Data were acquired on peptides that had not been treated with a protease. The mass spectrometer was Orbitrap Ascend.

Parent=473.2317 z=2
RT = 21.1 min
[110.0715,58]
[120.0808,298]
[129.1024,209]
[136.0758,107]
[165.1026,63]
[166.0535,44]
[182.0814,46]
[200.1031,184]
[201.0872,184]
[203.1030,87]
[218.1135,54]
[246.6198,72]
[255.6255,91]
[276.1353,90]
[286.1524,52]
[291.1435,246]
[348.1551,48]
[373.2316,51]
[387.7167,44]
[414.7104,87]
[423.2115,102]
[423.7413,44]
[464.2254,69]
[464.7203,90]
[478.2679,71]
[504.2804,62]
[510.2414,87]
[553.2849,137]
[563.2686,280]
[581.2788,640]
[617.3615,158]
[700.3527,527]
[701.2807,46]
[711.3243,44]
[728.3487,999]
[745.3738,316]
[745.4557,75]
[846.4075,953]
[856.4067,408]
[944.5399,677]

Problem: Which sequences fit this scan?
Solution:
1. REHSAFQA (high, 99%)

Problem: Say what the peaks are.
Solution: 218.1135 -> y2; 286.1524 -> b2; 423.2115 -> b3; 510.2414 -> b4; 255.6255 -> b4^2; 581.2788 -> b5; 291.1435 -> b5^2; 728.3487 -> b6; 856.4067 -> b7; 200.1031 -> y2-18; 201.0872 -> y2-17; 348.1551 -> y3-17; 246.6198 -> b4-18^2; 563.2686 -> b5-18; 711.3243 -> b6-17; 553.2849 -> a5; 700.3527 -> a6; 464.2254 -> parent-18^2; 464.7203 -> parent-17^2; 276.1353 -> internal FQ; 110.0715 -> H immonium; 120.0808 -> F immonium

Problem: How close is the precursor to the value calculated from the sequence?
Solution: The calculated value is m/z 473.2305, and the resulting error is +2.6 ppm.

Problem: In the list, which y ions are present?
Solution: y2.

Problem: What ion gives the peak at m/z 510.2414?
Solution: At m/z 510.2414: b4, corresponding to the first 4 residues (REHS), charge 1+.

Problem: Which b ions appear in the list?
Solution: b2, b3, b4, b5, b6 and b7.